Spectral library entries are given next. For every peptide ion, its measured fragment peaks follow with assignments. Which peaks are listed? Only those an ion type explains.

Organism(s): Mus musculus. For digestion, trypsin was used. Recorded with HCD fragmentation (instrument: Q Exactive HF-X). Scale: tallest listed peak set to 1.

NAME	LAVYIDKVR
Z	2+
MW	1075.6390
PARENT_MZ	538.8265
Mass|INTENSITY|annotation
84.081|0.27|immonium K-NH3
86.097|0.58|immonium L/I
88.040|0.06|immonium D
136.076|1.00|immonium Y
185.129|0.27|b2
397.233|0.06|y6++
402.284|0.06|y3
446.765|0.06|y7++
473.275|0.03|y8-H2O++
482.284|0.04|y8++
517.307|0.08|y4
630.392|0.14|y5
793.458|0.19|y6
892.523|0.10|y7
963.569|0.03|y8
Confidence: 99%